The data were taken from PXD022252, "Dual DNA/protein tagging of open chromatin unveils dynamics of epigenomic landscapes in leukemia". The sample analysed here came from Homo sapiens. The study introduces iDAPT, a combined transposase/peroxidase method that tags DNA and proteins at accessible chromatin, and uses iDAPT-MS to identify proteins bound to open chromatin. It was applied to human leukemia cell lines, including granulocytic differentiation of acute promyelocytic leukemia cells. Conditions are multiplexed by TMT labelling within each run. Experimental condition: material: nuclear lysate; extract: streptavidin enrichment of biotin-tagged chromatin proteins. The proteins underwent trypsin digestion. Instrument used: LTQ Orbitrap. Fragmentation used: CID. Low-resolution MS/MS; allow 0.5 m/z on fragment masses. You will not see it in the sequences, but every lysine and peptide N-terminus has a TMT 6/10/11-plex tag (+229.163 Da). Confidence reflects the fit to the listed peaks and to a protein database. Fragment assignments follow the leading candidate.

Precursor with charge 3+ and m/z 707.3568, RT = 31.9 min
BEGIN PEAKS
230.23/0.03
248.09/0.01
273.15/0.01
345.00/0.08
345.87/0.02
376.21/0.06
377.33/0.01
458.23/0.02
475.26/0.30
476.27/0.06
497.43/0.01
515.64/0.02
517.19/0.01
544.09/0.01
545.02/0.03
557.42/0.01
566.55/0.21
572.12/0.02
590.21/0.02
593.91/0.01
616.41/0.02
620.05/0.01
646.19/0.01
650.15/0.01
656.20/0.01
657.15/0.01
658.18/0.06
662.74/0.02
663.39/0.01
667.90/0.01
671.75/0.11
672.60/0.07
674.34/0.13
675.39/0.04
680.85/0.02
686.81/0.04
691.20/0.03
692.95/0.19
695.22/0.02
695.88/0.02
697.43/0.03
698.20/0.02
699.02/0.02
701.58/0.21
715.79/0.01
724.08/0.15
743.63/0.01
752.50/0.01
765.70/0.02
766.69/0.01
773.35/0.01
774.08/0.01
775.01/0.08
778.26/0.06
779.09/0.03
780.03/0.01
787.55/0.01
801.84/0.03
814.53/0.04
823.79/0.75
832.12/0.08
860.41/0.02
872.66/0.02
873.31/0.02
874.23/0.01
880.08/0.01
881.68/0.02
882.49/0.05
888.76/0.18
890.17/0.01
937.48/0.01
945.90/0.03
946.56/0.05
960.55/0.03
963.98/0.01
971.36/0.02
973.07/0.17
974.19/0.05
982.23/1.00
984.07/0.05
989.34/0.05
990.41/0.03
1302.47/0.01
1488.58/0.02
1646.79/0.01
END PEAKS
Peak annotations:
376.21,y1
475.26,y2
590.21,y3
691.20,y4
778.26,y5
566.55,y8²⁺
724.08,y11²⁺
832.12,y13²⁺
888.76,y14²⁺
345.00,b1
545.02,b3
989.34,b7
671.75,b10²⁺
765.70,b12²⁺
823.79,b13²⁺
971.36,b7-H2O
662.74,b10-H2O²⁺
674.34,b4 or y10²⁺
701.58,parent-H2O³⁺
377.33,y1 iso1
476.27,y2 iso1
779.09,y5 iso1
990.41,b7 iso1
ID: DLSEVSETTESTDVK plus a sodium ion in place of a proton (+21.982 Da), site not determined
Match confidence: 0.90
Organism: Homo sapiens
Observed mass: 2119.049 Da